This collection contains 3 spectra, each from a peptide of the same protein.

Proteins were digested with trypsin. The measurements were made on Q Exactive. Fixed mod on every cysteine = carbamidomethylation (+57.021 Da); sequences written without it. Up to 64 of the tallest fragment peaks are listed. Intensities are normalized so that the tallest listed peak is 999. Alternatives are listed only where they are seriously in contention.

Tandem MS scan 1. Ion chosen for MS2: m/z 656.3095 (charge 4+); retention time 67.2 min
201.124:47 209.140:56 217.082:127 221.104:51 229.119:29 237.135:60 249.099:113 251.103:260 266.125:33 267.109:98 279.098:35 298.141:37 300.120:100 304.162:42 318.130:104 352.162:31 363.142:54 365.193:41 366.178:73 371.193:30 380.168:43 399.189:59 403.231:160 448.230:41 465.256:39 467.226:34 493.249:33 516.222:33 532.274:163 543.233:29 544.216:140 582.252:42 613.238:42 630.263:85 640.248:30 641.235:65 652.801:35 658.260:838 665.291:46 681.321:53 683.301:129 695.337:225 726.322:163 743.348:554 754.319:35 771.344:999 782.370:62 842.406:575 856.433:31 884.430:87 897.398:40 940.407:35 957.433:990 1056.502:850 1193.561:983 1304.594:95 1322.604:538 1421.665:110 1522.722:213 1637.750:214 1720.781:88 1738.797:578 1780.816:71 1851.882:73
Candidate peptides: {"DYQHNIITDTVEHVDFYEVER": 0.99}
Identified fragments:
201.124 47 internal TV
209.140 56 internal HV-CO
217.082 127 internal TD
221.104 51 unknown
229.119 29 internal VE
237.135 60 internal HV
249.099 113 internal EH-H2O
251.103 260 a2
266.125 33 internal QH
267.109 98 internal EH
279.098 35 b2
298.141 37 unknown
300.120 100 internal TDT-H2O
304.162 42 y2
318.130 104 internal TDT
352.162 31 internal HVD
363.142 54 unknown
365.193 41 internal HNI
366.178 73 internal VEH
371.193 30 unknown
380.168 43 internal QHN
399.189 59 unknown
403.231 160 y3
448.230 41 unknown
465.256 39 unknown
467.226 34 internal TVEH
493.249 33 unknown
516.222 33 a4
532.274 163 y4
543.233 29 internal YQHN
544.216 140 b4
582.252 42 unknown
613.238 42 unknown
630.263 85 a5
640.248 30 b5-H2O
641.235 65 b5-NH3
652.801 35 y10-H2O^2
658.260 838 b5
665.291 46 unknown
681.321 53 unknown
683.301 129 unknown
695.337 225 y5
726.322 163 unknown
743.348 554 a6
754.319 35 b6-NH3
771.344 999 b6
782.370 62 unknown
842.406 575 y6
856.433 31 a7
884.430 87 b7
897.398 40 unknown
940.407 35 y7-NH3
957.433 990 y7
1056.502 850 y8
1193.561 983 y9
1304.594 95 y10-H2O
1322.604 538 y10
1421.665 110 y11
1522.722 213 y12
1637.750 214 y13
1720.781 88 y14-H2O
1738.797 578 y14
1780.816 71 b15
1851.882 73 y15

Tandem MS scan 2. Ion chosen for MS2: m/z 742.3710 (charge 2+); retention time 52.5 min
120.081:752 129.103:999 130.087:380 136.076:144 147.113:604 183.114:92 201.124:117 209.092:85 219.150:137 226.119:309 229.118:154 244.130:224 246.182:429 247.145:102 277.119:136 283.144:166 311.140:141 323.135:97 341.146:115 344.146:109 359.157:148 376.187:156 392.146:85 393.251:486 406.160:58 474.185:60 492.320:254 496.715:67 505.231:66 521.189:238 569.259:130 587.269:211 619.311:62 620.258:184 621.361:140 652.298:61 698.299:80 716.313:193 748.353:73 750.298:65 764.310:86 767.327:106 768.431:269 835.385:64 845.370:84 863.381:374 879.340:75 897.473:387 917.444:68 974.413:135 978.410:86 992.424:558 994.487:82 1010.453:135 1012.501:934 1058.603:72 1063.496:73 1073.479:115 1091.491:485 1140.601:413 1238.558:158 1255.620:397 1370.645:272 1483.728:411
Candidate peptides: {"LDDKDEFEVFVK": 0.99}
Identified fragments:
120.081 752 imm. F
129.103 999 y1-H2O
130.087 380 y1-NH3
136.076 144 unknown
147.113 604 y1
183.114 92 unknown
201.124 117 a2
209.092 85 unknown
219.150 137 internal VF-CO
226.119 309 unknown
229.118 154 b2
244.130 224 internal DK
246.182 429 y2
247.145 102 internal VF
277.119 136 internal EF
283.144 166 unknown
311.140 141 unknown
323.135 97 unknown
341.146 115 unknown
344.146 109 b3
359.157 148 internal DDK
376.187 156 internal FEV
392.146 85 internal DEF
393.251 486 y3
406.160 58 internal EFE
474.185 60 internal DDKD
492.320 254 y4
496.715 67 b8^2
505.231 66 internal EFEV
521.189 238 internal DEFE
569.259 130 b5-H2O
587.269 211 b5
619.311 62 y10-H2O^2
620.258 184 unknown
621.361 140 y5
652.298 61 unknown
698.299 80 b6-H2O
716.313 193 b6
748.353 73 unknown
750.298 65 unknown
764.310 86 unknown
767.327 106 unknown
768.431 269 y6
835.385 64 a7
845.370 84 b7-H2O
863.381 374 b7
879.340 75 unknown
897.473 387 y7
917.444 68 unknown
974.413 135 b8-H2O
978.410 86 unknown
992.424 558 b8
994.487 82 y8-H2O
1010.453 135 unknown
1012.501 934 y8
1058.603 72 unknown
1063.496 73 a9
1073.479 115 b9-H2O
1091.491 485 b9
1140.601 413 y9
1238.558 158 b10
1255.620 397 y10
1370.645 272 y11
1483.728 411 p

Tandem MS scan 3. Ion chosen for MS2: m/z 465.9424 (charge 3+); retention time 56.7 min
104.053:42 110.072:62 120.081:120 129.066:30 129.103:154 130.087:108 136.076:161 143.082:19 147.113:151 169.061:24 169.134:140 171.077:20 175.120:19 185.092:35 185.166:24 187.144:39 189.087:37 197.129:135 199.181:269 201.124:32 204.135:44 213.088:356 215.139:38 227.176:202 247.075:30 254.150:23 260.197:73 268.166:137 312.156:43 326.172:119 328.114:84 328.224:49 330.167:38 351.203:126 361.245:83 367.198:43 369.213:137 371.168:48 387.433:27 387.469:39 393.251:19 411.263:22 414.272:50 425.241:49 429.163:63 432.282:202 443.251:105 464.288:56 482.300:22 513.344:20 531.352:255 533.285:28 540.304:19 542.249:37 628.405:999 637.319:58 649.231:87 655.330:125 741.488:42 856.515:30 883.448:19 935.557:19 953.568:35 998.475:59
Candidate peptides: {"ILTDPDLPVATLK": 0.99}
Identified fragments:
104.053 42 unknown
110.072 62 unknown
120.081 120 unknown
129.066 30 unknown
129.103 154 y1-H2O
130.087 108 y1-NH3
136.076 161 unknown
143.082 19 unknown
147.113 151 y1
169.061 24 unknown
169.134 140 internal PV-CO
171.077 20 unknown
175.120 19 unknown
185.092 35 internal DP-CO
185.166 24 unknown
187.144 39 internal LT-CO
189.087 37 unknown
197.129 135 internal PV
199.181 269 a2
201.124 32 unknown
204.135 44 unknown
213.088 356 internal DP
215.139 38 internal LT
227.176 202 b2
247.075 30 unknown
254.150 23 unknown
260.197 73 y2
268.166 137 internal PVA
312.156 43 internal LTD-H2O
326.172 119 internal PDL
328.114 84 internal DPD
328.224 49 b3
330.167 38 internal LTD
351.203 126 unknown
361.245 83 y3
367.198 43 unknown
369.213 137 internal PVAT
371.168 48 unknown
387.433 27 unknown
387.469 39 unknown
393.251 19 unknown
411.263 22 unknown
414.272 50 y4-H2O
425.241 49 b4-H2O
429.163 63 internal TDPD
432.282 202 y4
443.251 105 b4
464.288 56 unknown
482.300 22 internal PVATL
513.344 20 y5-H2O
531.352 255 y5
533.285 28 unknown
540.304 19 b5
542.249 37 unknown
628.405 999 y6
637.319 58 b6-H2O
649.231 87 unknown
655.330 125 b6
741.488 42 y7
856.515 30 y8
883.448 19 unknown
935.557 19 y9-H2O
953.568 35 y9
998.475 59 unknown

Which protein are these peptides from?
Large ribosomal subunit protein bL25 (rplY, A0A0B7GS07, Treponema phagedenis).

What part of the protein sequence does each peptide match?
LDDKDEFEVFVK (66-77), DYQHNIITDTVEHVDFYEVER (78-98), ILTDPDLPVATLK (169-181).

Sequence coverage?
22% of the protein: 46 of 211 residues.